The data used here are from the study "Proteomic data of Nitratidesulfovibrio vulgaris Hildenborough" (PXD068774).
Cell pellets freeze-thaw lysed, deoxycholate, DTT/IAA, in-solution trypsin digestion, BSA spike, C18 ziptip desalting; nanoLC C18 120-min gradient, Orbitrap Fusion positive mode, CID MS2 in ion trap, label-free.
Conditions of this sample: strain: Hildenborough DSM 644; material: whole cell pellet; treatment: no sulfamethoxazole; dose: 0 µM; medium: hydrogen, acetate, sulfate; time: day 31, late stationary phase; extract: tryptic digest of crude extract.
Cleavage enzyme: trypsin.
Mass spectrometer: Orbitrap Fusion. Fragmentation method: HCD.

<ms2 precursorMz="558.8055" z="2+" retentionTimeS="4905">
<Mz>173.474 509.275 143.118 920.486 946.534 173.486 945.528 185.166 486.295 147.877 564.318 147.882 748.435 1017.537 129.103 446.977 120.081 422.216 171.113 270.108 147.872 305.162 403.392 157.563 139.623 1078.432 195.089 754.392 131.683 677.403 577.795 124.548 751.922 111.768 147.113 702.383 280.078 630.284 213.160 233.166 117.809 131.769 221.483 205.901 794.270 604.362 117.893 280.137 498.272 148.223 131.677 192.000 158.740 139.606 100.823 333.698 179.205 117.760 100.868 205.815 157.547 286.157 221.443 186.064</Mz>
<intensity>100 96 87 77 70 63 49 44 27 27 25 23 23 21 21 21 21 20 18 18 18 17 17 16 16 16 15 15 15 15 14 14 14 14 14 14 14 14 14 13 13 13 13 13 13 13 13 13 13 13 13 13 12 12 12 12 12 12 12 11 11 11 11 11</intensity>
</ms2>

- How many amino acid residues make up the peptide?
  Its length is 10 residues.

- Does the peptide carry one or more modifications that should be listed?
  No, none to report.

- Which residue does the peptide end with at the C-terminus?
  The residue is arginine (R).

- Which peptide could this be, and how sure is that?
  VPGDALLEFR
Confidence: near certain

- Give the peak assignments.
  120.081: F immonium | 270.108: int. PGD | 305.162: y2-NH3 | 509.275: y9++ | 564.318: y4 | 677.403: y5 | 748.435: y6 | 920.486: y8 | 1017.537: y9

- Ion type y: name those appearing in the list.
  y4, y5, y6, y8 and y9.

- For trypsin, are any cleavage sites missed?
  Zero.